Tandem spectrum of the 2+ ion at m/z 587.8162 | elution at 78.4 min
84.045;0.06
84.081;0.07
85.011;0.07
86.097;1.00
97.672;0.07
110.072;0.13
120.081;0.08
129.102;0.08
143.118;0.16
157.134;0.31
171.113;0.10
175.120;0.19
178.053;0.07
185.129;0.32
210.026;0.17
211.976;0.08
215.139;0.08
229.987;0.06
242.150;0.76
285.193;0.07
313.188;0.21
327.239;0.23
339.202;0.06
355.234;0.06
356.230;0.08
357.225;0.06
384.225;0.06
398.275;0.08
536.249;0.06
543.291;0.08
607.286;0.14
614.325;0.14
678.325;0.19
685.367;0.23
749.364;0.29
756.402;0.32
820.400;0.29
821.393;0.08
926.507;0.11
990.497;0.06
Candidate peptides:
1) LAGLAAAADVM[+15.9949]R (prob. 0.99)
PTMs: oxidation on M11 | Formula: C49H87N15O16S | Error: +0.2 ppm | Backbone bonds with an ion: 8 of 11 | Species: Leishmania tarentolae | Measured neutral mass: 1173.618 Da | Order not shown by the fragments: L1-A2, D9-M11
Peak annotations: imm. L/I = 86.10 | internal GL-CO = 143.12 | a(2) = 157.13 | internal GL = 171.11 | y(1) = 175.12 | b(2) = 185.13 | b(3) = 242.15 | internal AGLA = 313.19 | a(4) = 327.24 | b(4) = 355.23 | y(3)-CH4SO = 357.23 | y(4) = 536.25 | y(5)-CH4SO = 543.29 | y(5) = 607.29 | y(6)-CH4SO = 614.33 | y(6) = 678.33 | y(7)-CH4SO = 685.37 | y(7) = 749.36 | y(8)-CH4SO = 756.40 | y(8) = 820.40 | y(10)-CH4SO = 926.51 | y(10) = 990.50

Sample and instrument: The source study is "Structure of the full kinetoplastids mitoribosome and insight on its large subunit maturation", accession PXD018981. The study covers Leishmania tarentolae and Trypanosoma cruzi cruzi. Protease used: trypsin. Run on Q Exactive.